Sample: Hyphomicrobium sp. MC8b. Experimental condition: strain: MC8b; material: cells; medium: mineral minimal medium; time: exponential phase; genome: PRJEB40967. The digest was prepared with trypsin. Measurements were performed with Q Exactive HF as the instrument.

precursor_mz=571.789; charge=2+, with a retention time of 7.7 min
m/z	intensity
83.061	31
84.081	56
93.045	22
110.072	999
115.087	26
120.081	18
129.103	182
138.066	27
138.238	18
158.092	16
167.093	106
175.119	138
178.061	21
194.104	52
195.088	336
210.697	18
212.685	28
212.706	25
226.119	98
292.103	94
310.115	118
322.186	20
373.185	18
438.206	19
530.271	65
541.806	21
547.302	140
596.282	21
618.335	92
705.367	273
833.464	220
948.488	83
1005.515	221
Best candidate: HGDKSAPQFR
Certainty: 99%
Also possible: nothing close
Modified residues: none
Molecular formula: C49H75N17O15
Matched intensity: 87%
Bond coverage: 8 of 9
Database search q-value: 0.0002
Fragment matches: 175.119 = y1; 322.186 = y2; 547.302 = y4; 618.335 = y5; 705.367 = y6; 833.464 = y7; 948.488 = y8; 1005.515 = y9; 195.088 = b2; 310.115 = b3; 438.206 = b4; 596.282 = b6; 158.092 = y1-NH3; 530.271 = y4-NH3; 292.103 = b3-H2O; 167.093 = a2; 226.119 = int. PQ; 373.185 = int. PQF; 84.081 = imm(K-NH3); 110.072 = imm(H); 120.081 = imm(F)